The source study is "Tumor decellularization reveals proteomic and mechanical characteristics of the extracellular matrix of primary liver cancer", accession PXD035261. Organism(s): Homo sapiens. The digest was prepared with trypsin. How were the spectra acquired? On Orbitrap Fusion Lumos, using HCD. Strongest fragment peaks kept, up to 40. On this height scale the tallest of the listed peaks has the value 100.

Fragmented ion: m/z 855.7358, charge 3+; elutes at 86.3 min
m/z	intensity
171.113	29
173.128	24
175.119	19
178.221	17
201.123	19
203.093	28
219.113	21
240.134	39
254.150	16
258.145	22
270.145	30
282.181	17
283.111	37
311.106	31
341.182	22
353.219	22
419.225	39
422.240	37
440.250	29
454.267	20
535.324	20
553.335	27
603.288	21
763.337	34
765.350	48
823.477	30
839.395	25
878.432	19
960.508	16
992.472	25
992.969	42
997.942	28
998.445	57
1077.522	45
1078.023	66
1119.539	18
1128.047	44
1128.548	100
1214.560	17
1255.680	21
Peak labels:
175.119: y1 +R
960.508: y8
992.472: y15^2+
1077.522: y17^2+ +GL
1128.047: y18^2+ +T
311.106: b2 +M(+15.99)Y
1119.539: y18-NH3^2+
283.111: a2
992.969: y15^2+ isotope
1078.023: y17^2+ isotope
1128.548: y18^2+ isotope
Top hit: M(+15.99)YTGLC(+57.02)NFVERW(+31.99)DQLTLSQR
How sure: 35%
Lower-ranked matches: none of these [65%]